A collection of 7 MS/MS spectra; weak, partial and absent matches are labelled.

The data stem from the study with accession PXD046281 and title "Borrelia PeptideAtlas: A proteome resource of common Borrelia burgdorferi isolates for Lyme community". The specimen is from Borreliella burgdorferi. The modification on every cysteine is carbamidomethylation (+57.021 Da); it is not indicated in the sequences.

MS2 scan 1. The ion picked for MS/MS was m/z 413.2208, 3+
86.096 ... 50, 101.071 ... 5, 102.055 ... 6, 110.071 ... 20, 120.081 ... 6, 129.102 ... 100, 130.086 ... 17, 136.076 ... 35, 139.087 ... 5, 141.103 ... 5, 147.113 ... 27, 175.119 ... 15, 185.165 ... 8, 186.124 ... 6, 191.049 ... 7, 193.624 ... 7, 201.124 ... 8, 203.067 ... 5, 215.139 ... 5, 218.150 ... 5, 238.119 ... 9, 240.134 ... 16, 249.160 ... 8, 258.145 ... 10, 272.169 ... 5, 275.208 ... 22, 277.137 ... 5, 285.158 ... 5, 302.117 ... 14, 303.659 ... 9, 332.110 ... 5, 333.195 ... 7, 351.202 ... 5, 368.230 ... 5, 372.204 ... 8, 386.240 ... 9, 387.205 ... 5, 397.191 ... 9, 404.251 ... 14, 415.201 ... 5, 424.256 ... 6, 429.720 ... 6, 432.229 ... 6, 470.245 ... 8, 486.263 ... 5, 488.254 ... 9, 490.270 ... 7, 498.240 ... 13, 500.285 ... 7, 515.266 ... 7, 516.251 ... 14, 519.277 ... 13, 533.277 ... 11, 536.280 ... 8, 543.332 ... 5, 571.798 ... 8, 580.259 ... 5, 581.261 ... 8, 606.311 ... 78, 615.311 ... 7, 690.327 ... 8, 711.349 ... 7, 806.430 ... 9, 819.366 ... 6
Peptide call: [Acetyl]-M[Oxidation]KLTVSDEKK isolated at M+1
Confidence in the match: very likely, 90%
Modified residues: acetylation on the N-terminus and oxidation on M1 | Formula: C52H93N13O19S | Calculated monoisotopic mass: 1235.6431 Da | Backbone bonds with an ion: 6 of 9
Fragment matches: 147.113 (y1); 275.208 (y2); 404.251 (y3); 519.277 (y4); 606.311 (y5); 303.659 (y5++); 806.430 (y7); 129.102 (y1-H2O); 130.086 (y1-NH3); 386.240 (y3-H2O); 193.624 (y3-H2O++); 332.110 (internal-SDE); 86.096 (Imm-L/I); 102.055 (Imm-E)

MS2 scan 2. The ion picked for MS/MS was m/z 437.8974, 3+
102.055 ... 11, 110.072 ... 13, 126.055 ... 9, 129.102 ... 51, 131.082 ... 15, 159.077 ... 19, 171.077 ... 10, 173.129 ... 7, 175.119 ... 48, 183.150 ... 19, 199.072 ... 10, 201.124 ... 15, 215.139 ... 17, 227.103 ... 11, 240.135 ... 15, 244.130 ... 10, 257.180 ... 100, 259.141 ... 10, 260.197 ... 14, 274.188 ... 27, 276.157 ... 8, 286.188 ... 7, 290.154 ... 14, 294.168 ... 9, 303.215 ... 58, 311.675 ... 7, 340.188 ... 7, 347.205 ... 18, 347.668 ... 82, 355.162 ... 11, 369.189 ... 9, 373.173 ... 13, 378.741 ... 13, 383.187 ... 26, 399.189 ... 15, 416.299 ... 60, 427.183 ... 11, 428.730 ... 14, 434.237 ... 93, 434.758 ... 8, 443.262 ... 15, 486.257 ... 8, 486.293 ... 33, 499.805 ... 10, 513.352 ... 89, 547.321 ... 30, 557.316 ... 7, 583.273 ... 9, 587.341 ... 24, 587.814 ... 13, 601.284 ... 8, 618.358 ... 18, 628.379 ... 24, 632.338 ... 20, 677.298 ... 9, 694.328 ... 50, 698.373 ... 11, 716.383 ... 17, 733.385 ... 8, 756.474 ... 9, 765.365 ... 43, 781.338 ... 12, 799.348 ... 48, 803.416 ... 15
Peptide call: [Glu->pyro-Glu]-ESDLEKDPIKR
Confidence in the match: very likely, 90%
Modified residues: cyclisation to pyroglutamate on the N-terminus | Formula: C56H94N16O20 | Calculated monoisotopic mass: 1310.6830 Da | Backbone bonds with an ion: 9 of 10
Fragment matches: 175.119 (y1); 303.215 (y2); 416.299 (y3); 513.352 (y4); 257.180 (y4++); 628.379 (y5); 756.474 (y6); 378.741 (y6++); 443.262 (y7++); 499.805 (y8++); 557.316 (y9++); 199.072 (b2); 427.183 (b4); 799.348 (b7); 286.188 (y2-NH3); 781.338 (b7-H2O); 171.077 (a2); 399.189 (a4); 355.162 (internal-EKD-H2O); 373.173 (internal-EKD); 486.257 (internal-DLEK); 102.055 (Imm-E)

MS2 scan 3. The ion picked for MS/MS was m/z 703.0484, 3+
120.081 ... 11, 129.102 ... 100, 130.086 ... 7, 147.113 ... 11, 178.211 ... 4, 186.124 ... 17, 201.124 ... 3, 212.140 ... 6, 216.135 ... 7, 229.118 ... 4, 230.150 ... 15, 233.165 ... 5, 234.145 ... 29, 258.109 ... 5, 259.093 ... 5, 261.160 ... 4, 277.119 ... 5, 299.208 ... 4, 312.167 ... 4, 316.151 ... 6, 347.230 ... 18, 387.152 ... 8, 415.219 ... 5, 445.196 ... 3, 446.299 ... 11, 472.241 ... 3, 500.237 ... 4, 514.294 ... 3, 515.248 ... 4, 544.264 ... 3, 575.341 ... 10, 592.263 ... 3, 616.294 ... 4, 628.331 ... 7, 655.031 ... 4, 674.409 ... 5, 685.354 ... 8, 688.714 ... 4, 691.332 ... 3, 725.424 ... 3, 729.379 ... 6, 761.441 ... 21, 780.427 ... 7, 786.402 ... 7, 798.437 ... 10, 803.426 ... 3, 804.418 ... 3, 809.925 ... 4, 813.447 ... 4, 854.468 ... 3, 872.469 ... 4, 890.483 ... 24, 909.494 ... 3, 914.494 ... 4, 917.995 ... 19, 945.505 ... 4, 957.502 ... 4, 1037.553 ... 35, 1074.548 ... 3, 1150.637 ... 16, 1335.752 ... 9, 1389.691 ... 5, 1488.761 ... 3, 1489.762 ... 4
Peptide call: [Acetyl]-TKGAEELGKLFESVEVLSK isolated at M+1
Confidence in the match: very likely, 90%
Not ruled out: TKGAEELGK[Acetyl]LFESVEVLSK isolated at M+1 [long shot, 10%]
The site of the modification is ambiguous.
Modified residues: acetylation on the N-terminus | Formula: C94H156N22O32 | Calculated monoisotopic mass: 2105.1256 Da | Backbone bonds with an ion: 13 of 18
Fragment matches (top candidate): 147.113 (y1); 234.145 (y2); 347.230 (y3); 446.299 (y4); 575.341 (y5); 674.409 (y6); 761.441 (y7); 890.483 (y8); 1037.553 (y9); 1150.637 (y10); 1335.752 (y12); 917.995 (y17++); 655.031 (y18+++); 129.102 (y1-H2O); 130.086 (y1-NH3); 216.135 (y2-H2O); 872.469 (y8-H2O); 186.124 (internal-KG); 201.124 (internal-LS); 229.118 (internal-VE); 233.165 (internal-LF-CO); 258.109 (internal-GAE); 259.093 (internal-EE); 261.160 (internal-LF); 277.119 (internal-FE); 299.208 (internal-LGK); 316.151 (internal-ESV); 387.152 (internal-GAEE); 415.219 (internal-SVEV); 445.196 (internal-ESVE); 120.081 (Imm-F)

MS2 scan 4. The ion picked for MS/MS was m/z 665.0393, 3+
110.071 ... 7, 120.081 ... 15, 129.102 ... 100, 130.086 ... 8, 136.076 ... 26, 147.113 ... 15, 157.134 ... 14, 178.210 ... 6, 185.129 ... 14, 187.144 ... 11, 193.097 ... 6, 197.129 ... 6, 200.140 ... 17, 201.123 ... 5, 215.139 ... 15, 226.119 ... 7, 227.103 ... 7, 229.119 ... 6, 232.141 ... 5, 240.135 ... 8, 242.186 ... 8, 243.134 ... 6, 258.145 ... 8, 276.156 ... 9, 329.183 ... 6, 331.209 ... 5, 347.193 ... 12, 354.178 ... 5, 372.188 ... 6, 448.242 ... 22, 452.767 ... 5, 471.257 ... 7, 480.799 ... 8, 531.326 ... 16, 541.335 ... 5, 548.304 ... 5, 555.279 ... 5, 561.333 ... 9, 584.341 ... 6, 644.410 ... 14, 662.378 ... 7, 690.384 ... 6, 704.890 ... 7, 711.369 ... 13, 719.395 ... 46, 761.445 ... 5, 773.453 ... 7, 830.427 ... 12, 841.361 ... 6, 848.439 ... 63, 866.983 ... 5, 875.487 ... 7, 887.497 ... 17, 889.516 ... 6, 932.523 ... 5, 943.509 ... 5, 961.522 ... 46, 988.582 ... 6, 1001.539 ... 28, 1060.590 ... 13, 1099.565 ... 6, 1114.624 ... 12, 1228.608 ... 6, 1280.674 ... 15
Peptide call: [Acetyl]-AKEVLKGYVLEGTLTAEK isolated at M+2
Confidence in the match: near certain, 99%
Modified residues: acetylation on the N-terminus | Formula: C90H151N21O29 | Calculated monoisotopic mass: 1990.0987 Da | Backbone bonds with an ion: 12 of 17
Fragment matches: 147.113 (y1); 276.156 (y2); 347.193 (y3); 448.242 (y4); 662.378 (y6); 719.395 (y7); 848.439 (y8); 961.522 (y9); 1060.590 (y10); 1280.674 (y12); 704.890 (y13++); 875.487 (y16++); 129.102 (y1-H2O); 130.086 (y1-NH3); 258.145 (y2-H2O); 329.183 (y3-H2O); 830.427 (y8-H2O); 943.509 (y9-H2O); 187.144 (internal-TL-CO); 197.129 (internal-TL-H2O); 201.123 (internal-EV-CO); 215.139 (internal-TL); 229.119 (internal-EV); 242.186 (internal-LK); 243.134 (internal-LE); 136.076 (Imm-Y)

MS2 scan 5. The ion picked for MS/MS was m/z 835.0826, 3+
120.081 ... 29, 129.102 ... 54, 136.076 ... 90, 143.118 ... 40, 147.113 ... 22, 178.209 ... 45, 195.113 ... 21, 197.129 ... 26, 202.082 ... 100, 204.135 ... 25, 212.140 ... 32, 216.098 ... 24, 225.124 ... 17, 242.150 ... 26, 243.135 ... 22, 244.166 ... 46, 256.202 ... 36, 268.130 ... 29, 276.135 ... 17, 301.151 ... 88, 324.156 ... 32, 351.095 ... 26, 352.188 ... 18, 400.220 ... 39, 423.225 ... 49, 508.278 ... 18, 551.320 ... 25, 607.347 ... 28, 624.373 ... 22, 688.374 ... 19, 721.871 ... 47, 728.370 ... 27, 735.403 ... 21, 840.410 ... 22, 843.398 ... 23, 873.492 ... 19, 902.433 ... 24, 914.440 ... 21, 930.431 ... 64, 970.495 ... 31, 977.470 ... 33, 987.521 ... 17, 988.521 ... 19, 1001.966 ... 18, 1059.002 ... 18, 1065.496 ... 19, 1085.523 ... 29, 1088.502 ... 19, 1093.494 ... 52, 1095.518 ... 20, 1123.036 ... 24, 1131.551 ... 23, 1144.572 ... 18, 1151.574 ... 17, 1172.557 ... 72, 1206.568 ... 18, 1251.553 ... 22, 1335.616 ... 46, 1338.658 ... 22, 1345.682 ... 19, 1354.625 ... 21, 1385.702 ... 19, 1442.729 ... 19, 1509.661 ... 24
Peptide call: unidentified

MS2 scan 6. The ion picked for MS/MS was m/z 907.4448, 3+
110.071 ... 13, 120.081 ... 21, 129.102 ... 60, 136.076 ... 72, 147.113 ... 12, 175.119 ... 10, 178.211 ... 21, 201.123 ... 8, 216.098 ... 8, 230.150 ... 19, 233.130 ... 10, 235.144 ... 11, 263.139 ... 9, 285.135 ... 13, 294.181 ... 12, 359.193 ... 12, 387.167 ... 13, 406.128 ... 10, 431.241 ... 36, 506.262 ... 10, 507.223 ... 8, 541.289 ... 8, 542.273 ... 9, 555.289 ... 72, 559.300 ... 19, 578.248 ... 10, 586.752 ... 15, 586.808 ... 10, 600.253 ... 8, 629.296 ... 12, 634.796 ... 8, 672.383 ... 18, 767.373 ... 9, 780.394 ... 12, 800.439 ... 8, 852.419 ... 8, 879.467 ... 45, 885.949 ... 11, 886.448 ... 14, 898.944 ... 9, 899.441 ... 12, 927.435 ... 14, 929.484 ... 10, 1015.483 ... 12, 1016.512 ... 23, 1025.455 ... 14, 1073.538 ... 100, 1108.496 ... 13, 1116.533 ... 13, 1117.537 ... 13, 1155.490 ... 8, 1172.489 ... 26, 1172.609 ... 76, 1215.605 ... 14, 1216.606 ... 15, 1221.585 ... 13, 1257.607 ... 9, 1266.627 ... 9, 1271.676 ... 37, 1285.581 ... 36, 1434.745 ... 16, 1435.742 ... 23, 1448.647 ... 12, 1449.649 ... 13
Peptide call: TKEFNFEEM[Oxidation]IYVVGSEQIQHFK isolated at M+1
Confidence in the match: near certain, 99%
Modified residues: oxidation on M9 | Formula: C124H183N29O38S | Calculated monoisotopic mass: 2718.3000 Da | Backbone bonds with an ion: 18 of 21
Fragment matches: 147.113 (y1); 294.181 (y2); 431.241 (y3); 559.300 (y4); 672.383 (y5); 800.439 (y6); 929.484 (y7); 1016.512 (y8); 1073.538 (y9); 1172.609 (y10); 586.808 (y10++); 1271.676 (y11); 1434.745 (y12); 230.150 (b2); 359.193 (b3); 506.262 (b4); 767.373 (b6); 1025.455 (b8); 1172.489 (b9); 586.752 (b9++); 1285.581 (b10); 1448.647 (b11); 129.102 (y1-H2O); 541.289 (y4-H2O); 542.273 (y4-NH3); 1108.496 (b9-CH4SO); 1221.585 (b10-CH4SO); 235.144 (internal-YV-CO); 263.139 (internal-YV); 285.135 (internal-HF); 406.128 (internal-EEM[Oxidation]); 110.071 (Imm-H); 120.081 (Imm-F); 136.076 (Imm-Y); 1435.742 (y12 isotope); 1449.649 (b11 isotope)

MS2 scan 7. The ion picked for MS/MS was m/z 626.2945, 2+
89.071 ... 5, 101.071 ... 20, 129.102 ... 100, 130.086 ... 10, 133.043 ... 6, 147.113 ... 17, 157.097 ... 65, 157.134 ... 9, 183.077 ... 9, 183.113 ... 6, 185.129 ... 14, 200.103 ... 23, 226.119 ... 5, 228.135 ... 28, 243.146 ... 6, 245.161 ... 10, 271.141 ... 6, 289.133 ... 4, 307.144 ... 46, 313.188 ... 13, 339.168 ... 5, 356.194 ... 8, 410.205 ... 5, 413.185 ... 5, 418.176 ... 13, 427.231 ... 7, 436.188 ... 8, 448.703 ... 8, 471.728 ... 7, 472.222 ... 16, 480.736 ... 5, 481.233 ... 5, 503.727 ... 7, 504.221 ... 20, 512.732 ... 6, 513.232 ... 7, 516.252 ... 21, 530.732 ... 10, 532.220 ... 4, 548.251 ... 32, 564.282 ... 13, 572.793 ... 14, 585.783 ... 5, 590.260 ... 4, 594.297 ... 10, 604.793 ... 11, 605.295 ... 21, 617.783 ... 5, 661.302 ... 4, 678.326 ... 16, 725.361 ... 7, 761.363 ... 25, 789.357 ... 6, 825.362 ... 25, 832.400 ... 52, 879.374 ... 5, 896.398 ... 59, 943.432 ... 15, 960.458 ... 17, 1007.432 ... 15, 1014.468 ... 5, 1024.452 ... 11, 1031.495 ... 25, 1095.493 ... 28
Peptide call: [Acetyl]-IAQAM[Oxidation]NKECK isolated at M+1
Confidence in the match: very likely, 90%
Modified residues: acetylation on the N-terminus and oxidation on M5 | Formula: C50H87N15O18S2 | Calculated monoisotopic mass: 1249.5795 Da | Backbone bonds with an ion: 9 of 9
Fragment matches: 147.113 (y1); 307.144 (y2); 436.188 (y3); 564.282 (y4); 678.326 (y5); 825.362 (y6); 413.185 (y6++); 896.398 (y7); 448.703 (y7++); 1024.452 (y8); 512.732 (y8++); 1095.493 (y9); 548.251 (y9++); 129.102 (y1-H2O); 130.086 (y1-NH3); 289.133 (y2-H2O); 418.176 (y3-H2O); 661.302 (y5-NH3); 761.363 (y6-CH4SO); 832.400 (y7-CH4SO); 879.374 (y7-NH3); 960.458 (y8-CH4SO); 1007.432 (y8-NH3); 480.736 (y8-CH4SO++); 503.727 (y8-H2O++); 504.221 (y8-NH3++); 1031.495 (y9-CH4SO); 516.252 (y9-CH4SO++); 271.141 (internal-AQA); 532.220 (internal-NKEC); 101.071 (Imm-Q); 133.043 (Imm-C(cam)); 481.233 (y8-CH4SO++ isotope); 513.232 (y8++ isotope)